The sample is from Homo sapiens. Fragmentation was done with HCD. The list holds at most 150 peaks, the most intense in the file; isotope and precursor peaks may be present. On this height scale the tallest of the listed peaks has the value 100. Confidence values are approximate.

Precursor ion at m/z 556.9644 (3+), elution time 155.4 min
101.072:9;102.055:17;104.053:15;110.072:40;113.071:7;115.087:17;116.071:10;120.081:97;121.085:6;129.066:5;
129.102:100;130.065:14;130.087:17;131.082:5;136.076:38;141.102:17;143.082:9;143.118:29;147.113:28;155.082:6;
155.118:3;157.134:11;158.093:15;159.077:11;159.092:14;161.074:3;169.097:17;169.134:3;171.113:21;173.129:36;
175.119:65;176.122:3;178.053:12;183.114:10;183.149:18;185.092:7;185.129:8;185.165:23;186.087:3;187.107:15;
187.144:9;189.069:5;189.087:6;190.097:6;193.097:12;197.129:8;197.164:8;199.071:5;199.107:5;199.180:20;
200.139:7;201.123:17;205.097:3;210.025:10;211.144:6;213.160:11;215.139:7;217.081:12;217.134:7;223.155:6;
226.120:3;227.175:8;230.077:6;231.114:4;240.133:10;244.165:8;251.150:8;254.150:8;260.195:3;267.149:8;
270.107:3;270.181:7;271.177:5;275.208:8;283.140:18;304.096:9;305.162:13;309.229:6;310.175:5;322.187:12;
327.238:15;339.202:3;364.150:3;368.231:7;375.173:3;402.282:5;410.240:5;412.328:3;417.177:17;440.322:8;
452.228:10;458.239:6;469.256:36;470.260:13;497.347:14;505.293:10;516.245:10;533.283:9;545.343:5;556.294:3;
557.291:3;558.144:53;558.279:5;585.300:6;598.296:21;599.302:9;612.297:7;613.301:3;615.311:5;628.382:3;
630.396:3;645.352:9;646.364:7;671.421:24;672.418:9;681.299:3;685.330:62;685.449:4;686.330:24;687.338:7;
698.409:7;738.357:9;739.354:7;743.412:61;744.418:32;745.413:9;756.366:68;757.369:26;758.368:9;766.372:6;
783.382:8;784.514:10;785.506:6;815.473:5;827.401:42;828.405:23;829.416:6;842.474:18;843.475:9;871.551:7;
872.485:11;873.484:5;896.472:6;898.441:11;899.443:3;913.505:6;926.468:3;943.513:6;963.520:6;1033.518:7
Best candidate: KVVIGMDVAASEFFR (0.99)
Modified residues: none; Formula: C76H121N19O21S; Share of listed intensity explained: 42%; Bonds covered: 12 of 14; Protein match: Alpha-enolase (ENO1, P06733); Protein positions: 239-253; Order taken from the database: K1-V3
Ions assigned: imm F at 120.081, y6 at 756.366, y1 at 175.119, y5 at 685.330, b7 at 743.412, y7 at 827.401, y3 at 469.256, b7 isotope at 744.418, y6 isotope at 757.369, y5 isotope at 686.330, y7 isotope at 828.405, y4 at 598.296, b8 at 842.474, imm E at 102.055, int. IGMD at 417.177, b3 at 327.238, imm M at 104.053, y1-NH3 at 158.093, b5 at 497.347, y3 isotope at 470.260, y2-NH3 at 305.162, y2 at 322.187, y3-NH3 at 452.228, y6 2nd isotope at 758.368, y6-H2O at 738.357, y4 isotope at 599.302, int. GMD at 304.096, b8 isotope at 843.475, b4 at 440.322, int. VIG at 270.181, y5 2nd isotope at 687.338, y6-H2O isotope at 739.354, b3-H2O at 309.229, imm F isotope at 121.085, y7 2nd isotope at 829.416, b9 at 913.505, b2-NH3 at 211.144, int. SEF at 364.150, b6 at 628.382, y1 isotope at 176.122, b3-H2O++ at 155.118, a4 at 412.328, y8 at 926.468